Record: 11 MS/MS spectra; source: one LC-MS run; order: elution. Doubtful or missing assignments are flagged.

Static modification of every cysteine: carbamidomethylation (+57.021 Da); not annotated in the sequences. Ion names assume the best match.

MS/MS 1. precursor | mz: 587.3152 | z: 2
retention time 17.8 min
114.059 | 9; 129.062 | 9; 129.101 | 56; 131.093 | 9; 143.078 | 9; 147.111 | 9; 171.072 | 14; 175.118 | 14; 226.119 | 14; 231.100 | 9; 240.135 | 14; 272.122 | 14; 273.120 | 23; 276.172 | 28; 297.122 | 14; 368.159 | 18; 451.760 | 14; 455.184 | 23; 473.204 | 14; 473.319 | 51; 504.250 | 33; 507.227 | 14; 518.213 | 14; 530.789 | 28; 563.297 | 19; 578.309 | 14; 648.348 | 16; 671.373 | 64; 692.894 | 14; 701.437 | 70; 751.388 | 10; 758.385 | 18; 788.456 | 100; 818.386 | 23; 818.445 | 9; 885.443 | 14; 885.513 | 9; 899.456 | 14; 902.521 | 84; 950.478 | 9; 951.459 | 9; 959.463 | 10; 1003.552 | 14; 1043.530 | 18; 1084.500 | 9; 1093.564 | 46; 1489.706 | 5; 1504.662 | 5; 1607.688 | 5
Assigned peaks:
  175.118 y1
  272.122 b3
  273.120 internal GTN
  368.159 b4-H2O
  451.760 y8++
  455.184 b5-H2O
  473.204 b5
  473.319 y4
  530.789 y10++
  578.309 precursor-H2O++
  701.437 y6
  788.456 y7
  902.521 y8
  1003.552 y9
  1043.530 y10-NH3
Call: (+42.01)-AGTNSIDAVKR, high, 99%
Mass error: +0.8 ppm | Protein's organism: Cyprinus carpio | Precursor neutral mass: 1172.616 Da

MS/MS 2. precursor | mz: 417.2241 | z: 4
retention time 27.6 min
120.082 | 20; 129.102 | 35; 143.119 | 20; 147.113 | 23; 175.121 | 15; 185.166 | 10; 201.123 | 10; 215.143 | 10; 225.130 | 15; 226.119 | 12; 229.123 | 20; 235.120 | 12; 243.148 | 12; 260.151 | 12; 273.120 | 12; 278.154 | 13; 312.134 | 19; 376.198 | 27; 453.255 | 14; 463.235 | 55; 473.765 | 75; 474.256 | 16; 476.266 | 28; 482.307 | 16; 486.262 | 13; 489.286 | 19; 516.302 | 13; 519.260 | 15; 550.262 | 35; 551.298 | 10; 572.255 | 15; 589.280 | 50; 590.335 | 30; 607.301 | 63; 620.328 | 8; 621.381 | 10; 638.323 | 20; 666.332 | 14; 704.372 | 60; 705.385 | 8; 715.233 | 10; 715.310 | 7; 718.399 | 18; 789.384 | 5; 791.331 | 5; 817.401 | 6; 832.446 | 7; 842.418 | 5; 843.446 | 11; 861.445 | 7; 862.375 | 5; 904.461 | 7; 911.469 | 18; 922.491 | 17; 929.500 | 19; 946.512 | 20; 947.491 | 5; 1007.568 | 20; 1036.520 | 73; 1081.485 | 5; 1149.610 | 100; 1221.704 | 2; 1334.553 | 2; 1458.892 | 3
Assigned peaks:
  129.102 y1-H2O
  147.113 y1
  225.130 b2-H2O
  226.119 b2-NH3
  243.148 b2
  273.120 internal SGQ
  278.154 y2
  463.235 y4
  473.765 b8++
  476.266 internal PHIQ
  550.262 y5
  589.280 y6-H2O
  590.335 b5
  704.372 internal PHIQLD
  718.399 b6
  817.401 y8-H2O
  929.500 b8-NH3
  946.512 b8
Call: NKPHIQLDIGSGQMK, high, 99%
Mass error: +0.3 ppm | Precursor neutral mass: 1664.867 Da

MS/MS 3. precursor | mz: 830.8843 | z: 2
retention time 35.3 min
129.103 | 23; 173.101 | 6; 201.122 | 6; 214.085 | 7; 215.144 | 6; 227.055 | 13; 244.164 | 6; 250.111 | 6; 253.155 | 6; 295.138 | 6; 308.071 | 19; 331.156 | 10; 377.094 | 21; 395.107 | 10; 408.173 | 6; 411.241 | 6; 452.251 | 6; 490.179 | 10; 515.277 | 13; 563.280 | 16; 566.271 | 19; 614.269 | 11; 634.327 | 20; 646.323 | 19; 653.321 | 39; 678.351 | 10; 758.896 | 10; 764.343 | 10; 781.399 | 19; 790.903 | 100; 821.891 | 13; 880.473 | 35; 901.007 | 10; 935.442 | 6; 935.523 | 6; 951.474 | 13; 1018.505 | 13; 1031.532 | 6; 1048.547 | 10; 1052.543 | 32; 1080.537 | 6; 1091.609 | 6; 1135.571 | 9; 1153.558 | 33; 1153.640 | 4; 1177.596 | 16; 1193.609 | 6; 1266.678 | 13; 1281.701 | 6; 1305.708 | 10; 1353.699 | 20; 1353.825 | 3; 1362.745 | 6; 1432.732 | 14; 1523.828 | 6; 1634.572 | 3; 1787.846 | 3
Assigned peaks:
  129.103 y1-H2O
  201.122 y2-NH3
  308.071 b2
  377.094 b3-H2O
  395.107 b3
  452.251 y4
  490.179 b4-H2O
  653.321 y7
  764.343 y8-NH3
  781.399 y8
  821.891 precursor-H2O++
  951.474 y10
  1052.543 y11
  1135.571 y12-H2O
  1266.678 y13
  1353.699 y14
Call: CM(+15.99)SLTTAVQSGGFSAK, fairly high, 90%
Mass error: -3.4 ppm | Precursor neutral mass: 1659.754 Da

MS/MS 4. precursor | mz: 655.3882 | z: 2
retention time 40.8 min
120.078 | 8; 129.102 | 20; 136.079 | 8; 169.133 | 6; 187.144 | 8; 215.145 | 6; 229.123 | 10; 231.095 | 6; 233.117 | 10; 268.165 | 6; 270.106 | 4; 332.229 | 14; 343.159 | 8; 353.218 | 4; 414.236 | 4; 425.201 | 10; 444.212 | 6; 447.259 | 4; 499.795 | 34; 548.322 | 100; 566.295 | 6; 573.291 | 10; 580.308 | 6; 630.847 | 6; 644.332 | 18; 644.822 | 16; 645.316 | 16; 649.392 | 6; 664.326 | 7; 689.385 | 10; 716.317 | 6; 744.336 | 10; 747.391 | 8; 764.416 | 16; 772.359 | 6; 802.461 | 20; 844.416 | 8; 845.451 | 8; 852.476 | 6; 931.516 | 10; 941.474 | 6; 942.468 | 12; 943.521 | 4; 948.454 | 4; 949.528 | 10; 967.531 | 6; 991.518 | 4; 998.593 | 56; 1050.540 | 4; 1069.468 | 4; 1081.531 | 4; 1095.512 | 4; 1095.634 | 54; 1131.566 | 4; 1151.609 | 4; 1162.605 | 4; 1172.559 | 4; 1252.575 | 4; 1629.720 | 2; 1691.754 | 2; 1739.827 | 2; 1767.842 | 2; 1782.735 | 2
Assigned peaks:
  129.102 y1-H2O
  187.144 a2
  332.229 y3
  414.236 internal LDGK
  447.259 y4
  499.795 y9++
  548.322 y10++
  649.392 internal PPVLEL
  689.385 y6
  802.461 y7
  998.593 y9
  1095.634 y10
Call: TLPPVLELDGKK, high, 99%
Mass error: -2.6 ppm | Precursor neutral mass: 1308.762 Da

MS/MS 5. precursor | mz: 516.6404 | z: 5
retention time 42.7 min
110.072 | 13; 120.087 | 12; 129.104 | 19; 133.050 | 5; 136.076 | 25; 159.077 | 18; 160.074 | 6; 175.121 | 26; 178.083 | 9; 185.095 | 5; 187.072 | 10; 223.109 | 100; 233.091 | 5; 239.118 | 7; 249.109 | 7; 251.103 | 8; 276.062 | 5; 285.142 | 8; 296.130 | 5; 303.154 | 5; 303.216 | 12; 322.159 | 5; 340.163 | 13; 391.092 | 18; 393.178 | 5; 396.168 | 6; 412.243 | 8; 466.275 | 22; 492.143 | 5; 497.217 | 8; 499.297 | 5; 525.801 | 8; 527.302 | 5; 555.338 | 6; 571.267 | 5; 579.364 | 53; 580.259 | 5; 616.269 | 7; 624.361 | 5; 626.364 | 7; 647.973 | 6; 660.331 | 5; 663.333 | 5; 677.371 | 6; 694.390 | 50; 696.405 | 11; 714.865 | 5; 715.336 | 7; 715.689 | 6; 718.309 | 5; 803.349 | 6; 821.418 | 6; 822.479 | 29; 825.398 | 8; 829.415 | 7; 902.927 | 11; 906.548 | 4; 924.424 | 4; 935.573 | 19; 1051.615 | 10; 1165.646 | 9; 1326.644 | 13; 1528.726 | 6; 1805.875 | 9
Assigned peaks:
  110.072 H immonium
  136.076 Y immonium
  159.077 internal DA-CO
  175.121 y1
  187.072 internal DA
  223.109 a2
  233.091 b2-H2O
  251.103 b2
  303.216 y2
  340.163 internal TTH
  391.092 internal CDD
  466.275 y3
  492.143 internal TCDD
  525.801 y8++
  579.364 y4
  663.333 y10++
  677.371 y5-NH3
  694.390 y5
  822.479 y6
  935.573 y7
Call: SYDATTHFETTCDDIKDIYKR, high, 99%
Mass error: +0.4 ppm | Precursor neutral mass: 2578.166 Da

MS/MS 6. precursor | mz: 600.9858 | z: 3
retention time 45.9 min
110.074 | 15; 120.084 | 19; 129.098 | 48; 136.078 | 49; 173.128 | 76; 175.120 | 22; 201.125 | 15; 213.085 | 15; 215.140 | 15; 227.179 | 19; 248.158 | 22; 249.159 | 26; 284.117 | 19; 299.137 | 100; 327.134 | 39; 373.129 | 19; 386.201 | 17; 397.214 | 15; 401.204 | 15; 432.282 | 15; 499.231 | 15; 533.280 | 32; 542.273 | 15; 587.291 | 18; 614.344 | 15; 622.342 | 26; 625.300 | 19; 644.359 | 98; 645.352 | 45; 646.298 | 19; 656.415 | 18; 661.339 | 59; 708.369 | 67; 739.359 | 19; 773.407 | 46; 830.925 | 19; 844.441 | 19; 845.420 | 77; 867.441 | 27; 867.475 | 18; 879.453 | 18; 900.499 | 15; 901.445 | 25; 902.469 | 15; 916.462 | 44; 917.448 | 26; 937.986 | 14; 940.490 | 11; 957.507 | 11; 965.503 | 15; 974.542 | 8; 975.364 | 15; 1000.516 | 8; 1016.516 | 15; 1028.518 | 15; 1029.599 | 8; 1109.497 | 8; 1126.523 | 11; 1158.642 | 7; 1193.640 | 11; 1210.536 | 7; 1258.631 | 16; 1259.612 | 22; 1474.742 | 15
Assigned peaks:
  248.158 y2
  432.282 y4
  644.359 y6
  656.415 b6
  773.407 y7
  844.441 y8
  900.499 b8
  901.445 y9
  940.490 b9-NH3
  957.507 b9
Call: AKLIMVEDGAEPDALTK, fairly high, 90%
Mass error: +0.9 ppm | Precursor neutral mass: 1799.936 Da

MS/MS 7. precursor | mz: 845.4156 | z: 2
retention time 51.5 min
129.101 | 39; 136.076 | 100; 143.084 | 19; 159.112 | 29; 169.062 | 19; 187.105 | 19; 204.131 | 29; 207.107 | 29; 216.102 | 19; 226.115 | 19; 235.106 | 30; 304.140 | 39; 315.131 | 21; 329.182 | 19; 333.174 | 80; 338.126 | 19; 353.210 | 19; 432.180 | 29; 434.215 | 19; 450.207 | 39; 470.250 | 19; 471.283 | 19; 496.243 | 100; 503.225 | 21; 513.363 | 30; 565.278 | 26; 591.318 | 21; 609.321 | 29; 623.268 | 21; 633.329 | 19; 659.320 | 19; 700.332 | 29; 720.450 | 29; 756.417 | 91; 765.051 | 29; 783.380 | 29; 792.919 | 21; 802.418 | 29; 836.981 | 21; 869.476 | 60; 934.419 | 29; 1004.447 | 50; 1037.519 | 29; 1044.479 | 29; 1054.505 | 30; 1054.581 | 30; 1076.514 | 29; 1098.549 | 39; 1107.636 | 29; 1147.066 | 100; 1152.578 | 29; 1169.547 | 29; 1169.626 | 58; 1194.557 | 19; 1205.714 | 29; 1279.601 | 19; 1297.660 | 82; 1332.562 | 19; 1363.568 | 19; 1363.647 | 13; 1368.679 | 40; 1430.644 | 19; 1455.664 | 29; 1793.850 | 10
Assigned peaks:
  129.101 y1-H2O
  136.076 Y immonium
  187.105 y2-NH3
  204.131 y2
  235.106 b2
  333.174 y3
  432.180 b5-H2O
  450.207 b5
  496.243 y4
  503.225 b6-H2O
  591.318 y5-H2O
  609.321 y5
  869.476 y7
  934.419 b10
  1037.519 y9-NH3
  1152.578 y10-NH3
  1194.557 b12
  1279.601 y12-H2O
  1297.660 y12
  1368.679 y13
Call: YASAGADGQIFLYEGK, fairly high, 90%
Mass error: +7.1 ppm | Precursor neutral mass: 1688.817 Da

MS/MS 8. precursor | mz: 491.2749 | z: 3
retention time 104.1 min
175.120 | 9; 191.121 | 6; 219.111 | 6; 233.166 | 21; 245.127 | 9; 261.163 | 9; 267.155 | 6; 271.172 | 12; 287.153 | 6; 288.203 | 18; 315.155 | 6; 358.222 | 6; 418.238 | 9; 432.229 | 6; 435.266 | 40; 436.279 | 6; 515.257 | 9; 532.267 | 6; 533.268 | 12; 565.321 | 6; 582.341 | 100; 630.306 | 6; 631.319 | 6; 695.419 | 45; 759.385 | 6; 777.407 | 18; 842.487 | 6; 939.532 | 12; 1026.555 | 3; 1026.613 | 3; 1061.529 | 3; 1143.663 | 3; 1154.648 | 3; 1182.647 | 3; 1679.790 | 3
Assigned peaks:
  175.120 y1
  191.121 a2
  219.111 b2
  245.127 internal PF
  271.172 y2-NH3
  288.203 y2
  418.238 y3-NH3
  435.266 y3
  515.257 b5-H2O
  533.268 b5
  565.321 y4-NH3
  582.341 y4
  695.419 y5
  759.385 b7-H2O
  777.407 b7
  842.487 y6
  939.532 y7
  1026.555 y8
  1154.648 y9
Call: FAVQSPFLFFIR, high, 99%
Mass error: +0.3 ppm | Protein's organism: Cyprinus carpio | Precursor neutral mass: 1470.803 Da

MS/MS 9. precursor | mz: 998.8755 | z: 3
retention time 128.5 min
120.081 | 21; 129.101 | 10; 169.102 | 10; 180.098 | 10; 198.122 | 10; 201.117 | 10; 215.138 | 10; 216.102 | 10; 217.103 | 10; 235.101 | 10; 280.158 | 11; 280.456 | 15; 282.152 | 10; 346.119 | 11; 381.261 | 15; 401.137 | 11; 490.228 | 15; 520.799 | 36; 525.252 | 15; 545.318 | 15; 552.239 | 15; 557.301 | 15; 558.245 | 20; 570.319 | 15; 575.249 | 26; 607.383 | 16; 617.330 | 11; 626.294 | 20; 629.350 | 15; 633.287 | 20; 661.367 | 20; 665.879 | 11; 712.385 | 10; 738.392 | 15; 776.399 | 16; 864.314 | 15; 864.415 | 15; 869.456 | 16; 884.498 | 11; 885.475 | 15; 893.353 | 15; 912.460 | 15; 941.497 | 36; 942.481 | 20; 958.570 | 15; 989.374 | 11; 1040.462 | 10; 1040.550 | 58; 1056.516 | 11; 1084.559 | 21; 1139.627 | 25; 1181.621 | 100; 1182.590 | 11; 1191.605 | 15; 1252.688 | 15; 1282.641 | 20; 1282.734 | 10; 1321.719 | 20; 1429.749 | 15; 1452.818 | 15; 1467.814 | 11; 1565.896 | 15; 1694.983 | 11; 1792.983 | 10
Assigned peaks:
  120.081 F immonium
  129.101 y1-H2O
  570.319 b6
  607.383 y5
  661.367 b13-H2O++
  885.475 y7
  941.497 b9
  1040.550 b10
  1084.559 y9
  1139.627 b11
  1181.621 y10
  1252.688 b12
  1282.641 y11
  1321.719 b13-H2O
  1452.818 b14
  1565.896 b15
Call: AALKGELEEVVLSLLM(+15.99)TPAQYDSFLLK, fairly high, 90%
Mass error: +0.4 ppm | Precursor neutral mass: 2993.605 Da

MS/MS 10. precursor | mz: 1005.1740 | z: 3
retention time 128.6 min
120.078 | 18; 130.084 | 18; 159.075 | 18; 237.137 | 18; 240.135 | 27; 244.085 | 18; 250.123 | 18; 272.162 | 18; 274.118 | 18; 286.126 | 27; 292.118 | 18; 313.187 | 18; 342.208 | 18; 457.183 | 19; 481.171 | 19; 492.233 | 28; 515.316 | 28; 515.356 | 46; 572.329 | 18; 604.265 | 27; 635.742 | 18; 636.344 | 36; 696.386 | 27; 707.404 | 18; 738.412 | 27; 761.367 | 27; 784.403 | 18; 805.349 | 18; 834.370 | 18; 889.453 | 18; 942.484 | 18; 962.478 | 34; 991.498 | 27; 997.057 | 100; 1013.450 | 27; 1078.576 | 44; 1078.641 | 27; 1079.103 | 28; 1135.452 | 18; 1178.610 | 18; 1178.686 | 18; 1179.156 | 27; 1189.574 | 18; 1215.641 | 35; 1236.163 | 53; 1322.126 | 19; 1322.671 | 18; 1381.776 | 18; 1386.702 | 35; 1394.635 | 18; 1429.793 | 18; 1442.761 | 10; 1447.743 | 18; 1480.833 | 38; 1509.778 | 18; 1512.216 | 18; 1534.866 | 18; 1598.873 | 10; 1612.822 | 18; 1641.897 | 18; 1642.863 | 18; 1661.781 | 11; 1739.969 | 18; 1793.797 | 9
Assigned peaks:
  636.344 y10++
  997.057 y17++
  1236.163 y21++
  1386.702 y11
Call: (+42.01)-AGAEGDDSLYPIAVLIDELRNEDVQLR, low, 60%; or anything else, low, 40%
Precursor neutral mass: 3012.500 Da

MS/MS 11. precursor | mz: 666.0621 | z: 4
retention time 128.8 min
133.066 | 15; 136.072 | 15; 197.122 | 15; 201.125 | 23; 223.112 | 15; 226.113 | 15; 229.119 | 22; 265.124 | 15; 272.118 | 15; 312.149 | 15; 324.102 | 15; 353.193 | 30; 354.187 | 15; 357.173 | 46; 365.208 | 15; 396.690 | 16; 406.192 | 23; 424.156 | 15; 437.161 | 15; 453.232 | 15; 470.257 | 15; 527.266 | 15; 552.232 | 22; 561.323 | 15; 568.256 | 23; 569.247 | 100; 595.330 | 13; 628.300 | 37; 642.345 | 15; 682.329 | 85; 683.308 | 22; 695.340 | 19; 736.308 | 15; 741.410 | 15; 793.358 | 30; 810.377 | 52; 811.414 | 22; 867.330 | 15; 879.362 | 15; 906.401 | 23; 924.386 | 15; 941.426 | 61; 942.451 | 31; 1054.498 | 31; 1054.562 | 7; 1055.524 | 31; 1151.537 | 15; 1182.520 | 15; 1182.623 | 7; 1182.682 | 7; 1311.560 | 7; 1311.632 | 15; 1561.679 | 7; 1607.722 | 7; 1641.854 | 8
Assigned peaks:
  357.173 internal LDQ
  406.192 y3
  470.257 internal LDQL
  552.232 y4-NH3
  569.247 y4
  628.300 b6
  682.329 y5
  793.358 y6-NH3
  810.377 y6
  941.426 y7
  1054.498 y8
  1311.632 y10
  1607.722 b14
Call: GVDLDQLLDMSYEQLMQLYCAR, fairly high, 90%
Mass error: -3.4 ppm | Precursor neutral mass: 2660.219 Da

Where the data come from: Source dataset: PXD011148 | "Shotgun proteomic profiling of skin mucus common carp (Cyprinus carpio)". Source organism: Cyprinus carpio. The study examines how common carp skin mucus proteins change after exposure to the ciliate parasite Ichthyophthirius multifiliis. Fish were exposed by cohabitation with naturally infected gourami, and their skin mucus was sampled at 1 and 9 days post-exposure, alongside non-exposed controls (3 fish per group). Sample conditions: material: skin mucus; treatment: Ichthyophthirius multifiliis exposure by cohabitation; time: 9 days post-exposure; group: exposed 9 days. Protein digestion was performed with trypsin. Instrument: TripleTOF 5600.